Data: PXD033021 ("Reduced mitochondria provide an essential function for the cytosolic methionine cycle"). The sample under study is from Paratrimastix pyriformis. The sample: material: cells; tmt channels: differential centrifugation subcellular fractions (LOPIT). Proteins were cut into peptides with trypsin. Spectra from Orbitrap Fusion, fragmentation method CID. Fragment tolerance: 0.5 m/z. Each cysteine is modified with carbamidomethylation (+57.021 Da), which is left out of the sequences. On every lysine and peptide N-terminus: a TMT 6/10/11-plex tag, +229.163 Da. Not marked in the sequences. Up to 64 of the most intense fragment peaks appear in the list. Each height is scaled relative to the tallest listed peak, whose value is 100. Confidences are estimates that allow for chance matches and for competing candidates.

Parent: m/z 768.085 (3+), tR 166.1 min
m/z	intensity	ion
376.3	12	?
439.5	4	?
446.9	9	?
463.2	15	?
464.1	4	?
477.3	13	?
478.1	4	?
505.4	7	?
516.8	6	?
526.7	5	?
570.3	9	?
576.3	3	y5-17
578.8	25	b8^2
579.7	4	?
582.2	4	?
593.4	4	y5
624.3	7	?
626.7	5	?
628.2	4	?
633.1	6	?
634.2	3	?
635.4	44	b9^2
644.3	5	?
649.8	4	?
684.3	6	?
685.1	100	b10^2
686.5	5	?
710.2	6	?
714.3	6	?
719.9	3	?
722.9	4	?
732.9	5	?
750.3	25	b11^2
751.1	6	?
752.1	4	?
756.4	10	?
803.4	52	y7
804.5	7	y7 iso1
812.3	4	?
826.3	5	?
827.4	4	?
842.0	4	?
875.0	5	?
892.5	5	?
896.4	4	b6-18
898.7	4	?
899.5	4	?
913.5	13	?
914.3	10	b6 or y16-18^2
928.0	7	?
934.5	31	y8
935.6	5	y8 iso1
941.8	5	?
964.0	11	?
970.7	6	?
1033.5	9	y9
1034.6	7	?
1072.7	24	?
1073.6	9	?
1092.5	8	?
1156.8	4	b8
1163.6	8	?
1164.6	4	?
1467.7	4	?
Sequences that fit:
#1 LNQLESLELVMPIMQ(deam)TGR (0.85)
PTMs: deamidation on Q15 | Molecular formula: C97[13C]4H173N24[15N]O31S2 | Bond coverage: 5 of 17 | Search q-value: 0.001 | Source protein: Clathrin heavy chain (PAPYR_10260, A0ABQ8U846) | Position in protein: 418-435